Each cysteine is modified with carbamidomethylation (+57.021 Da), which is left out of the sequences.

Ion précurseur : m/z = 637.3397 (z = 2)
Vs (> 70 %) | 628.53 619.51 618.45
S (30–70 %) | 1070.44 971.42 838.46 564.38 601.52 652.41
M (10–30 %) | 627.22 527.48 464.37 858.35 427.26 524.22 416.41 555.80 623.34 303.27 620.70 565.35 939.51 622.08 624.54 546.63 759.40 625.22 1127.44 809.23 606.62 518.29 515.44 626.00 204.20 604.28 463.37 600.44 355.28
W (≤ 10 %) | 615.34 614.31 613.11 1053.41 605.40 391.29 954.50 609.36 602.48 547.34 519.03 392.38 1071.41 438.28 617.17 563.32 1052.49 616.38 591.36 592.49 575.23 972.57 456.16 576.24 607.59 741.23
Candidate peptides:
  YGNTWHVIVGK - 99%
Elemental formula: C60H88N16O15
Calculated mass: 1272.6615 Da
Error: +2.6 ppm
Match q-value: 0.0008
Observed mass: 1272.665 Da
Order not fixed by the main ion series: none
Peaks accounted for: 204.20 -> y2 | 303.27 -> y3 | 515.44 -> y5 | 518.29 -> y9-18^2+ | 527.48 -> y9^2+ | 555.80 -> y10^2+ | 564.38 -> b10^2+ | 604.28 -> b5-18 | 628.53 -> precursor-18^2+ | 652.41 -> y6 | 741.23 -> b6-18 | 759.40 -> b6 | 838.46 -> y7 | 858.35 -> b7 | 939.51 -> y8 | 954.50 -> b8-17 | 971.42 -> b8 | 972.57 -> b8 isotope | 1052.49 -> b9-18 | 1053.41 -> y9 or b9-17 | 1070.44 -> b9 | 1071.41 -> b9 isotope | 1127.44 -> b10

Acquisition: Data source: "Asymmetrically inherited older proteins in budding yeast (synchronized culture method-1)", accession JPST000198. The origin of the sample is Saccharomyces cerevisiae. Conditions of this sample: material: daughter cells; treatment: alpha-factor synchronization; time: one cell cycle after G1 release; fraction: fraction 22. The proteins were cleaved with trypsin. The experiment used LTQ Orbitrap as its mass spectrometer. Fragment m/z values are accurate only to about 0.5.